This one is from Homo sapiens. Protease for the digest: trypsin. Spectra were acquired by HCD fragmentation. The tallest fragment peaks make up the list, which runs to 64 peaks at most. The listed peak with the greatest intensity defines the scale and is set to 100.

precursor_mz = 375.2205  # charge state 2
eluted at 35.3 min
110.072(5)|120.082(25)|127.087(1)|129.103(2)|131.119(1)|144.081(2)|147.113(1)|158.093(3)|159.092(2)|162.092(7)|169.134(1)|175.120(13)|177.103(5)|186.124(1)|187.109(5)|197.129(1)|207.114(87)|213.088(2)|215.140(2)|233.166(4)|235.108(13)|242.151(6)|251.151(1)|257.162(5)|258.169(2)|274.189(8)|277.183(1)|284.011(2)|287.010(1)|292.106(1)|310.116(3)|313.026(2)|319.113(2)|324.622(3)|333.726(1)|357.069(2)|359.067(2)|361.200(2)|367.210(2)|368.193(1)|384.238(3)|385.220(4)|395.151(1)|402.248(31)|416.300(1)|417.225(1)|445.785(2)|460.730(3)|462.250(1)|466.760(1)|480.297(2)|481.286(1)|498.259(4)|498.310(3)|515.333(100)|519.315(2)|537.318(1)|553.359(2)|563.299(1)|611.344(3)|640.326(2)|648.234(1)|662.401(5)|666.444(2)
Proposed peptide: SFLQVR
Conf.: confident
Mods: none | Chemical formula: C34H56N10O9 | Monoisotopic mass: 748.4232 Da | Precursor error: +4.4 ppm | Share of listed intensity explained: 75% | Backbone bonds with an ion: 5 of 5 | Order not shown by the fragments: none
Fragment annotation:
* 515.33 = y4
* 207.11 = a2
* 402.25 = y3
* 120.08 = F immonium
* 175.12 = y1
* 235.11 = b2
* 274.19 = y2
* 242.15 = int LQ
* 662.40 = y5
* 257.16 = y2-NH3
* 385.22 = y3-NH3
* 384.24 = y3-H2O
* 498.31 = y4-NH3
* 158.09 = y1-NH3
* 258.17 = y4++